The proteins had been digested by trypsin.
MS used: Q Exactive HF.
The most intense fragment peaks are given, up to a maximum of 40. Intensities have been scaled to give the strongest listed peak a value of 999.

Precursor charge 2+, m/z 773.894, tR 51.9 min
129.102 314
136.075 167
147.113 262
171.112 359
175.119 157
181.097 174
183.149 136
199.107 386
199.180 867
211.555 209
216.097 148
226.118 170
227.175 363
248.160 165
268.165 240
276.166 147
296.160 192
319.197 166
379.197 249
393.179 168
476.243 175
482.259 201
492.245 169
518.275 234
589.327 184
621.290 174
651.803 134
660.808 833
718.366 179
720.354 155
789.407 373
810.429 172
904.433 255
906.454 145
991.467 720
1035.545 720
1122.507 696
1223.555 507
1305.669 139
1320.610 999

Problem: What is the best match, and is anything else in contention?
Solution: LIPTMSDAEIAETR
Confidence in the match: very strong, 99%

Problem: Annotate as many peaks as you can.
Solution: [(171.11, "internal PT-CO"), (175.12, "y1"), (181.10, "internal PT-H2O"), (199.11, "internal PT"), (199.18, "a2"), (227.18, "b2"), (276.17, "y2"), (476.24, "y4"), (589.33, "y5"), (651.80, "y12-H2O++"), (660.81, "y12++"), (718.37, "y6"), (789.41, "y7"), (904.43, "y8"), (991.47, "y9"), (1122.51, "y10"), (1223.56, "y11"), (1320.61, "y12")]

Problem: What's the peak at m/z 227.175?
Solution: That peak, m/z 227.175, is b2: the first 2 residues (LI), charge 1+.